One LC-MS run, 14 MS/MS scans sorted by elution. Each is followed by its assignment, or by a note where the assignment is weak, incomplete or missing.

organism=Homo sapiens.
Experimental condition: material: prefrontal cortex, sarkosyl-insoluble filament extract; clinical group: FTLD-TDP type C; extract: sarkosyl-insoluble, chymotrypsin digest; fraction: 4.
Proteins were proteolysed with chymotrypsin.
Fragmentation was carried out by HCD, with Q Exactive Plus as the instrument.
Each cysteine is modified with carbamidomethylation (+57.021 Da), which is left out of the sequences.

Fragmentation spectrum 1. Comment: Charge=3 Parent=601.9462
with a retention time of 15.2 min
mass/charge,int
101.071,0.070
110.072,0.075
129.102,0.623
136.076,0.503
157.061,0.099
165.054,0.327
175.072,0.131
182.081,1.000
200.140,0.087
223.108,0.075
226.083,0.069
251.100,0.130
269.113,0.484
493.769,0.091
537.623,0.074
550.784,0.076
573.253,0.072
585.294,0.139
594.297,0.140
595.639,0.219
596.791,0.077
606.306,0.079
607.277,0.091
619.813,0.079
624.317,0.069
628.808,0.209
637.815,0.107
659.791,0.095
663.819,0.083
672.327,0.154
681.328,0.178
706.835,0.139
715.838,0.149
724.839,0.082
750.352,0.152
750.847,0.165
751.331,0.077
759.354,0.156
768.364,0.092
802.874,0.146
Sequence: AKPR[Methyl]NQGGYGGSSSSSSY
How sure: likely
Fragment matches:
101.071  immonium Q
136.076  immonium Y
157.061  int(SS-H2O)
175.072  int(SS)
182.081  y1
200.140  b2
251.100  y2-H2O
269.113  y2
493.769  b9++
550.784  b11++
585.294  b12-H2O++
594.297  b12++
624.317  int(PR[Methyl]NQGG)
628.808  b13-H2O++
637.815  b13++
672.327  b14-H2O++
681.328  b14++
715.838  b15-H2O++
724.839  b15++
759.354  b16-H2O++
768.364  b16++
802.874  b17-H2O++

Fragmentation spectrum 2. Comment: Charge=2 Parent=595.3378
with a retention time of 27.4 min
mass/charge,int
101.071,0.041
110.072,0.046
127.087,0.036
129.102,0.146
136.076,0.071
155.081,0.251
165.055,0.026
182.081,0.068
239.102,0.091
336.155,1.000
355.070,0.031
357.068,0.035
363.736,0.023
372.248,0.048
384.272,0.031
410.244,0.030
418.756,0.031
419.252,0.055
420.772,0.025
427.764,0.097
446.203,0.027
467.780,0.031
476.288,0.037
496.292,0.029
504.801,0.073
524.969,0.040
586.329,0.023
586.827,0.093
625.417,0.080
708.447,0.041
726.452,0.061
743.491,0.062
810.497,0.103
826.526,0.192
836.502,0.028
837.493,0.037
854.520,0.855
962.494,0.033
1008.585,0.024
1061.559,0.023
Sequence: KVRIQTQPGY
How sure: confident
Calculated mass: 1188.6615 Da
Intensity explained: 85%
Source protein: Solute carrier family 25 member 3 (SLC25A3, Q00325)
Peptide ends: one end was not made by the enzyme
Fragment matches:
101.071  immonium Q
127.087  int(PG-CO)
136.076  immonium Y
155.081  int(PG)
182.081  y1
239.102  y2
336.155  y3
363.736  b6++
384.272  b3
418.756  b7-H2O++
419.252  b7-NH3++
427.764  b7++
446.203  y4-H2O
467.780  b8-NH3++
476.288  b8++
496.292  b9-NH3++
504.801  b9++
586.329  p-H2O++
586.827  p-NH3++
625.417  b5
708.447  b6-H2O
726.452  b6
826.526  a7
836.502  b7-H2O
837.493  b7-NH3
854.520  b7
962.494  y8
1008.585  b9
1061.559  y9

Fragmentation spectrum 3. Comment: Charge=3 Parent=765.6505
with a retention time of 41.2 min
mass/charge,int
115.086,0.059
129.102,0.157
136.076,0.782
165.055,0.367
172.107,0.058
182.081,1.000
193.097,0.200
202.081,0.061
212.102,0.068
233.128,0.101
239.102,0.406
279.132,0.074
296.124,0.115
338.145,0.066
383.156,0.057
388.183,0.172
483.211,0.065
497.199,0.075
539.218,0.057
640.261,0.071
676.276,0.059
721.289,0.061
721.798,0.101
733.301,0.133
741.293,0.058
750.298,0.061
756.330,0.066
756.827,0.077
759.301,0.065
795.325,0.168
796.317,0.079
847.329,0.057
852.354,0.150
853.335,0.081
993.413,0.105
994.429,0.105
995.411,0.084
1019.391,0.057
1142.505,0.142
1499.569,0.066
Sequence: GGSRNM[Oxidation]GGPYGGGNYGPGGSGGSGGY at M+2
How sure: probable
Close rivals: GGSRNM[Oxidation]GGPYGGGN[Deamidated]YGPGGSGGSGGY at M+1 [unlikely]
Calculated mass: 2291.9250 Da
Intensity explained: 58%
Source protein: Heterogeneous nuclear ribonucleoproteins A2/B1 (HNRNPA2B1, P22626)
Fragment matches for the leading candidate:
136.076  immonium Y
182.081  y1
202.081  b3
212.102  int(GGP)
239.102  y2
296.124  y3
383.156  y4
497.199  y6
676.276  b7
721.289  b15++
733.301  b8
741.293  b16-NH3++
759.301  p-NH3+++
795.325  y10
852.354  y11
993.413  b10

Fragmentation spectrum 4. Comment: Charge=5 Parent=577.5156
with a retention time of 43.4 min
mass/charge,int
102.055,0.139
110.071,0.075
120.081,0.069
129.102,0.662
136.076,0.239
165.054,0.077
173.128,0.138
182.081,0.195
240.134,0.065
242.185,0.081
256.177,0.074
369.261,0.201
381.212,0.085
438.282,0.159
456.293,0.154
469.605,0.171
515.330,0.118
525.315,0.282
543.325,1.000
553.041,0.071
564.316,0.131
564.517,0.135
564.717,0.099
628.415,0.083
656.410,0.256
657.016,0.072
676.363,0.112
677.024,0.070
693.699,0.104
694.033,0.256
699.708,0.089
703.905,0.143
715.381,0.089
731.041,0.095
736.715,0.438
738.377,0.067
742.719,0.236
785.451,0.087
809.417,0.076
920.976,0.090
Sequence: RVISSIEQKTM[Oxidation]ADGNEKKLEKVKAY at M+2
How sure: probable
Calculated mass: 2880.5379 Da
Intensity explained: 66%
Source protein: 14-3-3 protein eta (YWHAH, Q04917)
Fragment matches:
102.055  immonium E
136.076  immonium Y
182.081  y1
242.185  int(KL)
256.177  b2
369.261  b3
381.212  y3
438.282  b4-H2O
456.293  b4
469.605  y12+++
515.330  a5
525.315  b5-H2O
543.325  b5
564.316  p-CH4SO^5
564.517  p-CH4SO^5 isotope
564.717  p-CH4SO^5 2nd isotope
628.415  a6
656.410  b6
657.016  y17+++
699.708  y18+++
703.905  y12++
738.377  b13++
742.719  y19+++
785.451  b7
809.417  y21+++
920.976  y16++

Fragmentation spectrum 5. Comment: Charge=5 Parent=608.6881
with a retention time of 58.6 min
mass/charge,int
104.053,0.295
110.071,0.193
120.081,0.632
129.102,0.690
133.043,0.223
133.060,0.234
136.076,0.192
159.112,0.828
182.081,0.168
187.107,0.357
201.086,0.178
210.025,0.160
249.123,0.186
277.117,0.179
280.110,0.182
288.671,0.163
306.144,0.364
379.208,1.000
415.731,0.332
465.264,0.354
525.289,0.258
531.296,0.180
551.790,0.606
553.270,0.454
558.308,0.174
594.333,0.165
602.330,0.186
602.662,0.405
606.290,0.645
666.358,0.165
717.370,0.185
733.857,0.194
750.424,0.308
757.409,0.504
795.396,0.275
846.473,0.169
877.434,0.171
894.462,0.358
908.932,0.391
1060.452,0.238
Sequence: SVAEITNACFEPANQM[Oxidation]VKCDPRHGKY at M+1
How sure: possible
Fragment matches:
104.053  immonium M
110.071  immonium H
120.081  immonium F
133.043  immonium C(cam)
136.076  immonium Y
159.112  a2
182.081  y1
187.107  b2
201.086  int(AE)
249.123  int(FE-CO)
277.117  int(FE)
379.208  y6++
606.290  y15+++
757.409  y6
908.932  y15++

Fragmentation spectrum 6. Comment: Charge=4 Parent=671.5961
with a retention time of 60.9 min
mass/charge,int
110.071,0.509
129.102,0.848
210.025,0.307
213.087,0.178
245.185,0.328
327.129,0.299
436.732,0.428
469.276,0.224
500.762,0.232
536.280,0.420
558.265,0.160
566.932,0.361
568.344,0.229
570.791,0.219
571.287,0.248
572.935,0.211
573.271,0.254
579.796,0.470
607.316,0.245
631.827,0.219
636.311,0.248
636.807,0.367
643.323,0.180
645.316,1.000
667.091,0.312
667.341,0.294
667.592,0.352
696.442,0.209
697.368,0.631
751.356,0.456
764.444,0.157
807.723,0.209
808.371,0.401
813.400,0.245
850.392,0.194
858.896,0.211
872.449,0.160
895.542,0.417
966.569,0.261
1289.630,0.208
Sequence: KKERNTDQASMPDNTAAQKVSHLL at M+1
How sure: confident
Calculated mass: 2681.3555 Da
Intensity explained: 86%
Source protein: Myosin-9 (MYH9, P35579)
Fragment matches:
110.071  immonium H
129.102  b2++
213.087  int(PD)
245.185  y2
327.129  int(PDN)
436.732  b7++
469.276  y4
500.762  b8++
536.280  b9++
568.344  y5
570.791  b10-H2O++
571.287  b10-NH3++
572.935  b15+++
573.271  b15+++ isotope
579.796  b10++
636.311  b11-H2O++
636.807  b11-NH3++
645.316  b11++
667.091  p-NH3++++
667.341  p-NH3++++ isotope
667.592  p-NH3++++ 2nd isotope
696.442  y6
697.368  y13++
751.356  b13++
808.371  b14++
813.400  b22+++
850.392  b15-NH3++
858.896  b15++
872.449  b7
895.542  y8
966.569  y9
1289.630  b11

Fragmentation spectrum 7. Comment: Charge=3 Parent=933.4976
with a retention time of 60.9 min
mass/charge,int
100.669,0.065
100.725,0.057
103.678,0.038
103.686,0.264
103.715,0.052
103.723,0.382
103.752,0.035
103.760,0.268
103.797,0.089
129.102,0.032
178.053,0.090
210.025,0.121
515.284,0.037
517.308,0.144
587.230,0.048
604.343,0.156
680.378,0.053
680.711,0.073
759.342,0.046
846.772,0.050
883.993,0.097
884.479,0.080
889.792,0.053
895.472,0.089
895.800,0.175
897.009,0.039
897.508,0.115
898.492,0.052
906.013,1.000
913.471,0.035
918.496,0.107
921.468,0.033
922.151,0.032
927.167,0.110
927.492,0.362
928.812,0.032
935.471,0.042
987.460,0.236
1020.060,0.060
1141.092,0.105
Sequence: LSSINEDIDPRRTAVTTPKGETRQL at M+1
How sure: possible
Fragment matches:
515.284  b5
517.308  y4
759.342  b7
895.472  y24+++
895.800  y24+++ isotope
897.009  y16-H2O++
897.508  y16-NH3++
906.013  y16++
927.167  p-H2O+++
927.492  p-NH3+++
935.471  b17++
987.460  b9
1020.060  y18++
1141.092  b21++

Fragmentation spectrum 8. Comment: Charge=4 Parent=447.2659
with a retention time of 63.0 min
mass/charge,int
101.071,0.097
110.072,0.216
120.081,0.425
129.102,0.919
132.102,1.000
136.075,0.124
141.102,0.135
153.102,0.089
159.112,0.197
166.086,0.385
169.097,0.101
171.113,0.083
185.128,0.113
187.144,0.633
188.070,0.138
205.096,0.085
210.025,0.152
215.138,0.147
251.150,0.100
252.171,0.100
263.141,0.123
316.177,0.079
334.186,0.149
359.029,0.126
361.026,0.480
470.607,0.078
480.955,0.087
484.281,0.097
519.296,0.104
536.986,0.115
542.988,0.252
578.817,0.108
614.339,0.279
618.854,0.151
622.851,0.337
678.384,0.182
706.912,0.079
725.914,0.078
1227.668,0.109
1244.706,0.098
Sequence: TIKRLQEETGAKISVL
How sure: probable
Calculated mass: 1785.0360 Da
Intensity explained: 33%
Source protein: KH domain-containing, RNA-binding, signal transduction-associated protein 1 (KHDRBS1, Q07666)
Peptide ends: one end was not made by the enzyme
Fragment matches:
101.071  immonium Q
132.102  y1
187.144  a2
215.138  b2
519.296  b14+++
578.817  b10++
614.339  b11++
678.384  b12++
725.914  b13-H2O++
1227.668  b11

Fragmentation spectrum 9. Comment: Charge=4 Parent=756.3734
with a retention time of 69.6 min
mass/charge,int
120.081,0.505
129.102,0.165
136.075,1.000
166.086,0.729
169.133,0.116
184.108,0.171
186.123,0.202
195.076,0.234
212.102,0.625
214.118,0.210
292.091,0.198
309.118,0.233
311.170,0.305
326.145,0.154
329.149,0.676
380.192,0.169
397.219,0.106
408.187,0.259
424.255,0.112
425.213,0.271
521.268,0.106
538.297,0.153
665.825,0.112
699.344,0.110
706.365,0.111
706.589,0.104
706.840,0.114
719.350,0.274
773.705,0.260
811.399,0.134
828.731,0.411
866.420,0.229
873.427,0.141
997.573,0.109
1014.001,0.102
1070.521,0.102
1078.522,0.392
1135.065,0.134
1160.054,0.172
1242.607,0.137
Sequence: NPNVLPVQCTGKRDEDKDKVGNVEYF at M+1
How sure: probable
Calculated mass: 3020.4662 Da
Intensity explained: 69%
Source protein: Sodium/potassium-transporting ATPase subunit beta-1 (ATP1B1, P05026)
Fragment matches:
120.081  immonium F
136.075  immonium Y
166.086  y1
184.108  a2
186.123  int(GK)
195.076  b2-NH3
212.102  b2
214.118  int(NV)
309.118  b3-NH3
311.170  int(PNV)
326.145  b3
329.149  y2
397.219  a4
408.187  b4-NH3
424.255  int(PNVL)
425.213  b4
521.268  b5-NH3
538.297  b5
828.731  y21+++
866.420  y22+++
1070.521  y9

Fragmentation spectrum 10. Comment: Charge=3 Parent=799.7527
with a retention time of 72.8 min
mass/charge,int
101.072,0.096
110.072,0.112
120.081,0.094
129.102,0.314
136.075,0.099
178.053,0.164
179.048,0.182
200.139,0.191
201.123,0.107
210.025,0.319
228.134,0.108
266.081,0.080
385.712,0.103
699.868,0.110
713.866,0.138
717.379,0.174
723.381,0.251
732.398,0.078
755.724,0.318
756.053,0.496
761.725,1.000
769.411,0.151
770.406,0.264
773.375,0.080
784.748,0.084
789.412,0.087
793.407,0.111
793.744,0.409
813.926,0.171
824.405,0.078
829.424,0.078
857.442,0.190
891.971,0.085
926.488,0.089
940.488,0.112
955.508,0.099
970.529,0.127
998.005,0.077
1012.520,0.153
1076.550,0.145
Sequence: NLQNIRLRECELSPGVNRDL at M+1
How sure: probable
Calculated mass: 2395.2390 Da
Intensity explained: 35%
Source protein: Serrate RNA effector molecule homolog (SRRT, Q9BXP5)
Fragment matches:
101.072  immonium Q
200.139  a2
228.134  b2
385.712  y7++
713.866  b11++
770.406  y7
793.407  p-H2O+++
793.744  p-NH3+++
813.926  b13++
829.424  y14++
857.442  y8
940.488  b16++
955.508  y16-NH3++
970.529  y9
1012.520  y17-NH3++
1076.550  y18-NH3++

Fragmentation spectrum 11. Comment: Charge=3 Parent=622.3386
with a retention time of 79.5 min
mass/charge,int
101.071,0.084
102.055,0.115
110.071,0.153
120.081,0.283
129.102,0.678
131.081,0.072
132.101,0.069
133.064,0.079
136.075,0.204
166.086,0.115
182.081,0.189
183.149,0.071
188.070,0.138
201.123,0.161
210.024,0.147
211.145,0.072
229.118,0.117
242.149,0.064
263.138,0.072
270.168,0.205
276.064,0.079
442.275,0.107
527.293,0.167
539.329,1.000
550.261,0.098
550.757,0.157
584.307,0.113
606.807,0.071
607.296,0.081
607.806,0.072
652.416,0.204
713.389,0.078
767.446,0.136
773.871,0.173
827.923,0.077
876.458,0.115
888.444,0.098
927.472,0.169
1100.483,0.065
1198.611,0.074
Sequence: IPNN[Deamidated]VKTAVCDIPPRGL
How sure: possible
Close rivals: IPN[Deamidated]NVKTAVCDIPPRGL [unlikely]; LPN[Deamidated]NVKTAVCDIPPRGL [unlikely]
Fragment matches for the leading candidate:
132.101  y1
183.149  a2
211.145  b2
270.168  y5++
442.275  y4
539.329  y5
607.296  b11++
652.416  y6
713.389  y13++
767.446  y7
827.923  y15++
876.458  y16++
927.472  y8
1198.611  y11

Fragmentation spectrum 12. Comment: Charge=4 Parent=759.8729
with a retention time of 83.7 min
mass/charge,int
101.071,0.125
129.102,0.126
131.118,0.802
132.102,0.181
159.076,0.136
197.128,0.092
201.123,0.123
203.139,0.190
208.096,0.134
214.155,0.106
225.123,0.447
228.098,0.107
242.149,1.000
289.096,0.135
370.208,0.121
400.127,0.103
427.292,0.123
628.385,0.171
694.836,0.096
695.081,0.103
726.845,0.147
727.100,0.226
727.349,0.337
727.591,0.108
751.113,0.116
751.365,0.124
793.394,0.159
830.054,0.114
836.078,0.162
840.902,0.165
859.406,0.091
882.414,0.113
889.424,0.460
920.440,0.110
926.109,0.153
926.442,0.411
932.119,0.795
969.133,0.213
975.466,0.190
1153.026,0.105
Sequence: LQQCQVVRLDDCGLTEARCKDISSAL at M+1
How sure: probable
Calculated mass: 3034.4634 Da
Intensity explained: 53%
Source protein: Ribonuclease inhibitor (RNH1, P13489)
Fragment matches:
101.071  immonium Q
132.102  y1
159.076  int(SA)
201.123  int(IS)
203.139  y2
214.155  a2
225.123  b2-NH3
242.149  b2
289.096  int(QC)
370.208  b3
727.349  y19+++
793.394  y21+++
836.078  y22+++
840.902  y15++
889.424  y23+++
932.119  y24+++

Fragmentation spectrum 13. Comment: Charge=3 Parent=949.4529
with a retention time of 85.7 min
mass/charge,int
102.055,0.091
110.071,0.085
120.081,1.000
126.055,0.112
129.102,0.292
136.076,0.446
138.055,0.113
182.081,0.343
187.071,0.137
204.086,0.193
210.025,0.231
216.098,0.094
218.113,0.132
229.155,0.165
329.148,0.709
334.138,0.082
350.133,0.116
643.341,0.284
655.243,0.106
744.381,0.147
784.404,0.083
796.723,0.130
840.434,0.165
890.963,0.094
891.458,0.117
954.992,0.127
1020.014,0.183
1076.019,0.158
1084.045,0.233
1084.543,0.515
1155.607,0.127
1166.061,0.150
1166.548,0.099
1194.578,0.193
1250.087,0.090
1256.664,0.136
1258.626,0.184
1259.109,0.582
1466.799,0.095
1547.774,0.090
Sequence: NKTKPIWTRN[Deamidated]PDDITQEEYGEFY at M+1
How sure: possible
Close rivals: N[Deamidated]KTKPIWTRNPDDITQEEYGEFY at M+1 [unlikely]; NKTKPIWTRNPDDITQ[Deamidated]EEYGEFY at M+1 [unlikely]
Source protein: Heat shock protein HSP 90-beta (HSP90AB1, P08238)
Fragment matches for the leading candidate:
102.055  immonium E
120.081  immonium F
136.076  immonium Y
182.081  y1
187.071  int(GE)
329.148  y2
334.138  int(GEF)
350.133  int(EYG)
784.404  b13++
891.458  b15++
1020.014  b17++
1076.019  b18-NH3++
1084.543  b18++
1166.061  b19++
1194.578  b20++
1250.087  b21-H2O++
1259.109  b21++

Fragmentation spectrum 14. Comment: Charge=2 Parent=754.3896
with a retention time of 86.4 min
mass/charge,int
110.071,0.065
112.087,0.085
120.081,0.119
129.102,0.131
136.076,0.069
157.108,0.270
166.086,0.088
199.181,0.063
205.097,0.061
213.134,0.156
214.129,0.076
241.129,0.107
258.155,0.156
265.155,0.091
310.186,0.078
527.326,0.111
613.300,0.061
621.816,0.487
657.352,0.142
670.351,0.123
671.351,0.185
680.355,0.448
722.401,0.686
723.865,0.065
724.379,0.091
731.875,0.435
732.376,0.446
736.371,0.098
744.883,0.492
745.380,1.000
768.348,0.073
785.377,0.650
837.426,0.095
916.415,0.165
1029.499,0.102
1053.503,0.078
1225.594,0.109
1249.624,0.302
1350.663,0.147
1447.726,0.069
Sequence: RTPVSEDMLGRVF at M+1
How sure: confident
Calculated mass: 1505.7660 Da
Intensity explained: 66%
Fragment matches:
112.087  immonium R-NH3
120.081  immonium F
166.086  y1
214.129  int(GR)
241.129  b2-NH3
258.155  b2
265.155  y2
613.300  b11-NH3++
621.816  b11++
670.351  b6
671.351  b12++
722.401  y6
744.883  p-H2O++
745.380  p-NH3++
768.348  b7-NH3
785.377  b7
837.426  y7
916.415  b8
1029.499  b9
1053.503  y9
1225.594  b11-NH3
1249.624  y11
1350.663  y12